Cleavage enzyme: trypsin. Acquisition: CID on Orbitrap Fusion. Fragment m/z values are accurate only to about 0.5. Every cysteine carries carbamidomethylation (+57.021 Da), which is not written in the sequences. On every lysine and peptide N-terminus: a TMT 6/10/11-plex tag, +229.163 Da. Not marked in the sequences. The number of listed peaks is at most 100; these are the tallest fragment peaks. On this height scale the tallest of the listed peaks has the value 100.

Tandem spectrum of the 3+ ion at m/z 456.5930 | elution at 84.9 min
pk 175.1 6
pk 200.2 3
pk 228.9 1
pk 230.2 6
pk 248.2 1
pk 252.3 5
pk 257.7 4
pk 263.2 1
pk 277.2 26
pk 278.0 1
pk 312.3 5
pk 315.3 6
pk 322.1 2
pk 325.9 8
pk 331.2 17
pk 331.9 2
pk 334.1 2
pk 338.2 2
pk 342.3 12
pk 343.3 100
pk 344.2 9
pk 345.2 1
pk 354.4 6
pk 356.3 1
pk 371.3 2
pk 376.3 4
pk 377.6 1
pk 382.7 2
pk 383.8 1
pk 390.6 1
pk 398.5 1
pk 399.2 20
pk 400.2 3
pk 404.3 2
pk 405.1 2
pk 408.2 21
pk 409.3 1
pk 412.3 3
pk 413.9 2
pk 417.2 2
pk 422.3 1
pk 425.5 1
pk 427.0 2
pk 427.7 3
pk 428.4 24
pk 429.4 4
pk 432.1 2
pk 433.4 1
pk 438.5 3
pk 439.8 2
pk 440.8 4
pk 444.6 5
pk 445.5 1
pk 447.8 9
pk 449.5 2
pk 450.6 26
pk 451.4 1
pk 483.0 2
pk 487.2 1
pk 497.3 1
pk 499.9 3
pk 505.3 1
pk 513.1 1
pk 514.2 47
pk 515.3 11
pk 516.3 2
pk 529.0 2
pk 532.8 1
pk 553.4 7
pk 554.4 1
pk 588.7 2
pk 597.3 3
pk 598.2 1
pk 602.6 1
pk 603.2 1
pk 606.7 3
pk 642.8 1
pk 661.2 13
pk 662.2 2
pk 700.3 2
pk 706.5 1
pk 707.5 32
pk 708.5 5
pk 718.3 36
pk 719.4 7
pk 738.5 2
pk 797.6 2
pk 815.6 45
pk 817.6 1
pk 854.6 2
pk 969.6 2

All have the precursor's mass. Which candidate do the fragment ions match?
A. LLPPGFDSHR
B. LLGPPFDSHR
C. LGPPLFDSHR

A fits best. Ion matches (b and y): 18 for A, 15 for B and 16 for C.

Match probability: 99%
Marked peaks: y1 at 175.1, y2 at 312.3, y3 at 399.2, y3++ at 200.2, y4 at 514.2, y4++ at 257.7, y5 at 661.2, y5++ at 331.2, y6 at 718.3, y7++ at 408.2, b1 at 343.3, b3 at 553.4, b3++ at 277.2, b5 at 707.5, b5++ at 354.4, b6 at 854.6, b9++ at 597.3, y6-H2O at 700.3, y8-H2O++ at 447.8, a1 at 315.3, a2 at 428.4, parent-H2O+++ at 450.6, y3 M+1 at 400.2, y4 M+1 at 515.3, b3 M+1 at 554.4, y5 M+1 at 662.2, b5 M+1 at 708.5, y6 M+1 at 719.4